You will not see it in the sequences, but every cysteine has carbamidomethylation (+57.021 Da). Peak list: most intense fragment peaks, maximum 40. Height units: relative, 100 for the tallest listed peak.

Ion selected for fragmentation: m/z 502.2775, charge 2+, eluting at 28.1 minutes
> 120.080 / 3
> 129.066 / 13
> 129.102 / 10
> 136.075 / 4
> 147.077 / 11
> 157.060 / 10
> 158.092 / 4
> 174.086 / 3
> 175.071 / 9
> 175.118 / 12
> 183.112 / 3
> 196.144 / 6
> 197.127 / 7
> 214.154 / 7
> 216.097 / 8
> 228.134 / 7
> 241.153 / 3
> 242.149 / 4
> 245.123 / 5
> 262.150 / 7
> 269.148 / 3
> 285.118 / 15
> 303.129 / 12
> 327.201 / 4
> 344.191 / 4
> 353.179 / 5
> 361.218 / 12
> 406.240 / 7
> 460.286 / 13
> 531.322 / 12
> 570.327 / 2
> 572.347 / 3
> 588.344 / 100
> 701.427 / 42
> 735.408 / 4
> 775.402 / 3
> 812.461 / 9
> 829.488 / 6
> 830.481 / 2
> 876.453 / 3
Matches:
#1 SSQIGAVVSR (99%)
Modifications: none
Molecular formula: C41H74N14O15
Calculated mass: 1002.5458 Da
Precursor mass error: -5.3 ppm
Bond coverage: 8 of 9
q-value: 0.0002
From protein: Pyridoxine-5'-phosphate oxidase (Pnpo, Q91XF0)
Location: 164-173
Measured neutral mass: 1002.540 Da
Order not shown by the fragments: none
Assignments:
ion	m/z
internal GA	129.066
a2	147.077
b2-18	157.060
y1-17	158.092
b2	175.071
y1	175.118
internal QI-28	214.154
internal SQ	216.097
internal GAV	228.134
internal QI	242.149
y2-17	245.123
y2	262.150
b3-18	285.118
b3	303.129
internal GAVV	327.201
y3-17	344.191
y3	361.218
y8-18^2	406.240
y4	460.286
y5	531.322
y6	588.344
y7	701.427
y8-17	812.461
y8	829.488

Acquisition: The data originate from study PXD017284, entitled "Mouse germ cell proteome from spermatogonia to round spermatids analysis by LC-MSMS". Sampled organism(s): Mus musculus. Conditions of this sample: material: male germ cells; fraction: fraction 3. Enzyme: trypsin. The instrument in this experiment was Q Exactive HF; ions were fragmented by HCD.